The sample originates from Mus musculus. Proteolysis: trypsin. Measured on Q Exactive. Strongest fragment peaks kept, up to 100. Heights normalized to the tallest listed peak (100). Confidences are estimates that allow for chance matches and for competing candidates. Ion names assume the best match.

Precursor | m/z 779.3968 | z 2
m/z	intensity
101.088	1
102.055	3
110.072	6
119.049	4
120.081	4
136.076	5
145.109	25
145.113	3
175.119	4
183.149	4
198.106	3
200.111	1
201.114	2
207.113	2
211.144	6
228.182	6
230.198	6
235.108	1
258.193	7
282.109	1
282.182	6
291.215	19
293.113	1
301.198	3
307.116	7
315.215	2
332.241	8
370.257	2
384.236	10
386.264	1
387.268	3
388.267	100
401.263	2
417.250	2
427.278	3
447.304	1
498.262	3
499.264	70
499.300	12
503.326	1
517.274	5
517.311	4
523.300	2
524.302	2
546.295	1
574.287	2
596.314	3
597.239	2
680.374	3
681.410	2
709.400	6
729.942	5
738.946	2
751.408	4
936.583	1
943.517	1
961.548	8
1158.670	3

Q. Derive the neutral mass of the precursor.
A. 1556.779 Da, found by subtracting 1.00728 from the m/z and multiplying the difference by 2.

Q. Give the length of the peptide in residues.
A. Residue count: 11.

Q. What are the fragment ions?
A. y1 = 291.215, y2 = 388.267, y3 = 517.311, y4 = 680.374, y5 = 751.408, y7 = 961.548, b1 = 258.193, b2 = 315.215, b4 = 597.239, y2-H2O = 370.257, y3-H2O = 499.300, b3-H3PO4 = 384.236, b4-H3PO4 = 499.264, b5-H3PO4 = 596.314, b6-H3PO4 = 709.400, a1 = 230.198, int(PL-CO) = 183.149, int(AY-CO) = 207.113, int(PL) = 211.144, int(AY) = 235.108, int(PLA) = 282.182, int(YE) = 293.113, int(PLAYE) = 574.287, E immonium = 102.055, Y immonium = 136.076, whole tag = 145.109

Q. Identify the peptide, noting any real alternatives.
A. (itraq4)-IGS(ph)DPLAYEPK(itraq4) (firm, 99%)

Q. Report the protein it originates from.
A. Sodium/hydrogen exchanger 1 (Slc9a1, Q61165), residues 705 to 715.

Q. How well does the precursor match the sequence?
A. Referenced to the computed m/z of 779.3938, the error is +3.8 ppm.

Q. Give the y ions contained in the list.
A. y1, y2, y3, y4, y5 and y7.

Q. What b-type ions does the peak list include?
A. b1, b2 and b4.